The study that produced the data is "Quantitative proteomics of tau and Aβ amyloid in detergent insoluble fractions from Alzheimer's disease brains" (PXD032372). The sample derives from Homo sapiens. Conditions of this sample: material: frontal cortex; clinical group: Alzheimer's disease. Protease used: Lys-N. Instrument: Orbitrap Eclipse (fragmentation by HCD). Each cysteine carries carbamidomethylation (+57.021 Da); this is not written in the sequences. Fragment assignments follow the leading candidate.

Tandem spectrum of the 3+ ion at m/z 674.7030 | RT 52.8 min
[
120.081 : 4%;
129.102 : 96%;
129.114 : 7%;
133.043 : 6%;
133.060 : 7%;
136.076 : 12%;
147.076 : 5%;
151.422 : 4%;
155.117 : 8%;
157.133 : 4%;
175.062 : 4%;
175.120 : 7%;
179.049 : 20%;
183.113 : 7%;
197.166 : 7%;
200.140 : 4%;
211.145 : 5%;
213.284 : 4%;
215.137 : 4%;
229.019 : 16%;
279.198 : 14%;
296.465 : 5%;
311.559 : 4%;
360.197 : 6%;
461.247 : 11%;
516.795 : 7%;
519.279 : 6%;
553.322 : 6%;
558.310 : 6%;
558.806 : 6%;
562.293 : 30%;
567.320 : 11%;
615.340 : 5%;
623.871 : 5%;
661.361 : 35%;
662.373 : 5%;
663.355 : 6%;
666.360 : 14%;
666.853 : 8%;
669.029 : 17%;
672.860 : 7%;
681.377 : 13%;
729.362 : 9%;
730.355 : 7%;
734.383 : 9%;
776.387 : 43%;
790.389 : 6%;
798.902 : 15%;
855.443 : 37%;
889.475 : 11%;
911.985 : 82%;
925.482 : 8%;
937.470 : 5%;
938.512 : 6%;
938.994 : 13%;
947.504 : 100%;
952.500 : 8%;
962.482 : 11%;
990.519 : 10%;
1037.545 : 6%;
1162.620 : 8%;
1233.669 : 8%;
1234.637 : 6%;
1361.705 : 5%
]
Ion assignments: {"129.114": "Imm-R", "136.076": "Imm-Y", "175.120": "y(1)", "183.113": "b(2)-NH3", "200.140": "b(2)", "215.137": "int. TL", "360.197": "y(3)", "461.247": "y(4)", "516.795": "b(9) 2+", "558.310": "b(10)-H2O 2+", "558.806": "b(10)-NH3 2+", "562.293": "y(5)", "567.320": "b(10) 2+", "615.340": "b(11)-NH3 2+", "661.361": "y(6)", "669.029": "precursor-NH3 3+", "672.860": "b(12)-NH3 2+", "681.377": "b(12) 2+", "734.383": "y(13) 2+", "776.387": "y(7)", "790.389": "y(14)-NH3 2+", "798.902": "y(14) 2+", "855.443": "y(15) 2+", "889.475": "y(8)", "911.985": "y(16) 2+", "938.512": "y(17)-H2O 2+", "938.994": "y(17)-NH3 2+", "947.504": "y(17) 2+", "990.519": "y(9)"}
Peptide: KALLERTGYTLDVTTGQR - almost certain
Mods: none | Molecular formula: C87H148N26O29 | Calculated monoisotopic mass: 2021.0906 Da | Explained intensity: 60% | Order not shown by the fragments: R6-Y9, G16-Q17